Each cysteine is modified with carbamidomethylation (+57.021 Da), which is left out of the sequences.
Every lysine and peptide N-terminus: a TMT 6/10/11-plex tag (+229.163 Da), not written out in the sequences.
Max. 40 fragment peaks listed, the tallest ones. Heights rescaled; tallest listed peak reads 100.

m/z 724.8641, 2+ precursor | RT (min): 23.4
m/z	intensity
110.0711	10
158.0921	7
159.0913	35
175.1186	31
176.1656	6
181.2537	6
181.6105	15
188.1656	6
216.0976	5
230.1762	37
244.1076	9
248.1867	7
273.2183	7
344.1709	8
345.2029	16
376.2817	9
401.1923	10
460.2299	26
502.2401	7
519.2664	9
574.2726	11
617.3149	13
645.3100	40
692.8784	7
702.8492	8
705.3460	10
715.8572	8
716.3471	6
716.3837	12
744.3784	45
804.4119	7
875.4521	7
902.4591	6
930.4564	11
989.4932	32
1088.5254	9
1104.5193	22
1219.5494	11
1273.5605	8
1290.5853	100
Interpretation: DDNAVWTGWR, high
Chemical formula: C62[13C]4H94N17[15N]O19
Monoisotopic mass: 1447.7047 Da
Precursor error: +6.2 ppm
Share of listed intensity explained: 62%
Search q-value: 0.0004
Species: Escherichia coli
Peptide ends: one end was not made by the enzyme
Residues the ladder does not order: T7-G8
Labelled peaks: y(1)-17 (158.0921), imm. W (159.0913), y(1) (175.1186), int. GW (244.1076), y(2)-17 (344.1709), b(1) (345.2029), y(3)-17 (401.1923), b(2) (460.2299), y(4)-17 (502.2401), y(4) (519.2664), b(3) (574.2726), a(4) (617.3149), b(4) (645.3100), y(5) (705.3460), p-18^2 (715.8572), p-17^2 (716.3471), a(5) (716.3837), b(5) (744.3784), y(6) (804.4119), y(7) (875.4521), a(6) (902.4591), b(6) (930.4564), y(8) (989.4932), b(8) (1088.5254), y(9) (1104.5193)

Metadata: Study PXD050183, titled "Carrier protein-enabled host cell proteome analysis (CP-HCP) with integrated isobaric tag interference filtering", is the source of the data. The sample was taken from Escherichia coli. Sample details: strain: DH5-alpha; material: cell lysate digest; medium: LB broth. The proteins had been digested by trypsin. Acquisition details: instrument Orbitrap Fusion, fragmentation HCD.